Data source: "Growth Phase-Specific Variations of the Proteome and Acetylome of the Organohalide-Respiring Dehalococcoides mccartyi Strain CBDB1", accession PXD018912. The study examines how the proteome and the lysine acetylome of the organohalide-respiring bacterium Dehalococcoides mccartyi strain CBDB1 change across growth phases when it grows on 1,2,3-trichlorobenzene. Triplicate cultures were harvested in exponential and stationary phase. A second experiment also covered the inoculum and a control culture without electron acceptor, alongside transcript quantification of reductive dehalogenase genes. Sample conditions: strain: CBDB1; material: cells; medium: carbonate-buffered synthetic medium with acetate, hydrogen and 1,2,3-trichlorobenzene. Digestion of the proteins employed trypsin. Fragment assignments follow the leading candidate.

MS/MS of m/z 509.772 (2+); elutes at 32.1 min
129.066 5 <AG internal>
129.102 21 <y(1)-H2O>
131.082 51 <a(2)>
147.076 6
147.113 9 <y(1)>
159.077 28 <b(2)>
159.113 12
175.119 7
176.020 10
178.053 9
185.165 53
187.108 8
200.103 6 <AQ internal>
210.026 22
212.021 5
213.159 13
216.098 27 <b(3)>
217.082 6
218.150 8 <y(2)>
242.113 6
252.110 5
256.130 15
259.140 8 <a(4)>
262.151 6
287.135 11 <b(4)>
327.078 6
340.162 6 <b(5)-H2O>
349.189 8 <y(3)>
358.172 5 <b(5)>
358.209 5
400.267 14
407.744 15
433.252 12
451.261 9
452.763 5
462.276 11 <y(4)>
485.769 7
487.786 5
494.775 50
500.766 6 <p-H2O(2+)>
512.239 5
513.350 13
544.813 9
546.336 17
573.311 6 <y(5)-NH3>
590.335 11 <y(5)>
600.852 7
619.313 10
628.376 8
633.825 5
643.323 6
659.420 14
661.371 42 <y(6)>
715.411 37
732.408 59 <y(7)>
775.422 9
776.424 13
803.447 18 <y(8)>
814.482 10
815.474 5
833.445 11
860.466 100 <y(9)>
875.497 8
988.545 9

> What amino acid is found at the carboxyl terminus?
Lysine, symbol K.

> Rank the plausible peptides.
SAGAAAQLMAK
P(correct): 0.99

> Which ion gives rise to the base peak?
The identity of the m/z 860.466 peak is y(9): the last 9 residues (GAAAQLMAK), charge 1+.

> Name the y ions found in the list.
y1, y2, y3, y4, y5, y6, y7, y8 and y9.

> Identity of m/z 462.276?
The peak at m/z 462.276 is y(4): the last 4 residues (LMAK), charge 1+.